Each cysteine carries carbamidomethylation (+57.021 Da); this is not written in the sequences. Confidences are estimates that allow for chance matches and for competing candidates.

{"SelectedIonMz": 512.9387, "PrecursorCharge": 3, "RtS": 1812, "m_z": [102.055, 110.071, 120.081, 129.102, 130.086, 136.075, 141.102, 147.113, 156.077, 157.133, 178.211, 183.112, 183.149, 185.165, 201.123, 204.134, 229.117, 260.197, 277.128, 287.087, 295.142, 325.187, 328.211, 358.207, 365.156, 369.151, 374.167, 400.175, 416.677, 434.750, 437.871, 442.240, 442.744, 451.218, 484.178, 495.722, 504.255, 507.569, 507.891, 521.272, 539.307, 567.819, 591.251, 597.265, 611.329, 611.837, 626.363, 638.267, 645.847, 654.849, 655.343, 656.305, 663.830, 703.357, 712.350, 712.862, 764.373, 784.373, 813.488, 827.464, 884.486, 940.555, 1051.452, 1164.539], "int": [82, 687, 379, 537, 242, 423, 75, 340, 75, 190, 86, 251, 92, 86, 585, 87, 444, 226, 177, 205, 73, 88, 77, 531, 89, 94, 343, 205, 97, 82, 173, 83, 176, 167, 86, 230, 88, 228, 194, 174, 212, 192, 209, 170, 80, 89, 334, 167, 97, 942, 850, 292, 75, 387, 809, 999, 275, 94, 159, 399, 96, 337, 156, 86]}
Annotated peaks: [(110.07, "imm. H"), (129.10, "y1-18"), (130.09, "y1-17"), (147.11, "y1"), (201.12, "a2"), (229.12, "b2"), (260.20, "y2"), (328.21, "y7^2+"), (369.15, "internal SSGH"), (539.31, "y11^2+"), (567.82, "y12^2+"), (597.27, "b6"), (611.33, "y13^2+"), (611.84, "y13^2+ isotope"), (645.85, "y14-18^2+"), (654.85, "y14^2+"), (655.34, "y14^2+ isotope"), (703.36, "y15-18^2+"), (827.46, "y9"), (940.56, "y10"), (1164.54, "b13")]
ID: LDSSGHLDGPGGAILK, probability 0.99
PTMs: none
Error: -0.1 ppm
Neutral mass: 1535.794 Da
Termini: one end was not made by the enzyme
Residues whose order the peaks leave open: L1-D2, D8-G9, P10-A13

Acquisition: Sample details: run type: standard; material: synthetic tryptic peptide pool. Fragmentation: HCD; instrument: Orbitrap Fusion ETD. No biological sample was used; the peptides were synthesised.